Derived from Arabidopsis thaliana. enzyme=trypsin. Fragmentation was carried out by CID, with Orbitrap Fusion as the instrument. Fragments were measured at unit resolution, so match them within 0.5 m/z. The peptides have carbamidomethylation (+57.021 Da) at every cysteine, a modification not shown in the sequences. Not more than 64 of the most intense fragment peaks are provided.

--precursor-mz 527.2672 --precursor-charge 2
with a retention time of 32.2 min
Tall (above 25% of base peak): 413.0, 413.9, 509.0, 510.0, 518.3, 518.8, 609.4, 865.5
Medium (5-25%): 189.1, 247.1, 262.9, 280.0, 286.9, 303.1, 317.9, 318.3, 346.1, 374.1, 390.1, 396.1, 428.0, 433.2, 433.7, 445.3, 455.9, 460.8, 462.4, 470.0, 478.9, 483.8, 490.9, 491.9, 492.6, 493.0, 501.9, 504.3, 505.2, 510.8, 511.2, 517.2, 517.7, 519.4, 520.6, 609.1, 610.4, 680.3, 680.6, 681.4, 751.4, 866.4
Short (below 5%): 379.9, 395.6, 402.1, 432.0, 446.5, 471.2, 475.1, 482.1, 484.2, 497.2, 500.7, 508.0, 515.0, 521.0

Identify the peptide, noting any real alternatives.
STNAAGYLEK 0.99

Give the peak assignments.
189.1 -> b2, 303.1 -> b3, 346.1 -> a4, 374.1 -> b4, 445.3 -> b5, 484.2 -> b6-18, 518.3 -> p-18^2, 609.4 -> y5, 610.4 -> y5 isotope, 680.6 -> y6, 751.4 -> y7, 865.5 -> y8, 866.4 -> y8 isotope

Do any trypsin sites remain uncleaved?
None.

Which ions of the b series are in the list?
b2, b3, b4 and b5.

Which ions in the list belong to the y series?
y5, y6, y7 and y8.